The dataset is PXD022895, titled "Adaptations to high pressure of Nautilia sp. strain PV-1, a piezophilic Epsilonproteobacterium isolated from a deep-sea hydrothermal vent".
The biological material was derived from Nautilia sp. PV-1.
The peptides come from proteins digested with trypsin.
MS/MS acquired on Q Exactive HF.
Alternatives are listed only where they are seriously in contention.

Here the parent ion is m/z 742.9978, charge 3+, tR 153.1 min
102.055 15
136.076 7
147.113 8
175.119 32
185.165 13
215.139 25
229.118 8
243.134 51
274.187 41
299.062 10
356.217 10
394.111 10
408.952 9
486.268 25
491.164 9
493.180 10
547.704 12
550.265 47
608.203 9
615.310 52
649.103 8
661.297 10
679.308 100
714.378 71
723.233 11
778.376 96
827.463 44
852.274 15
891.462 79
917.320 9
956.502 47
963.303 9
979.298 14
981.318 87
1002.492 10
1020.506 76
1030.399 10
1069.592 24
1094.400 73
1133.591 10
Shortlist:
1. M[+15.9949]DMVDDEELLELVEM[+15.9949]EVR: weak, 60%
2. MDM[+15.9949]VDDEELLELVEM[+15.9949]EVR: weak, 40%
These differ only in where the modification sits.
What each peak is for the leading candidate: 102.055 is immonium E, 175.119 is y1+, 215.139 is int EL-CO, 229.118 is int VE, 243.134 is int EL, 274.187 is y2+, 356.217 is int ELL, 394.111 is b3+, 486.268 is y4-CH4SO+, 493.180 is b4+, 550.265 is y4+, 608.203 is b5+, 615.310 is y5-CH4SO+, 661.297 is y5-H2O+, 679.308 is y5+, 714.378 is y6-CH4SO+, 723.233 is b6+, 778.376 is y6+, 827.463 is y7-CH4SO+, 852.274 is b7+, 891.462 is y7+, 917.320 is b8-CH4SO+, 956.502 is y8-CH4SO+, 963.303 is b8-H2O+, 981.318 is b8+, 1002.492 is y8-H2O+, 1020.506 is y8+, 1030.399 is b9-CH4SO+, 1069.592 is y9-CH4SO+, 1094.400 is b9+, 1133.591 is y9+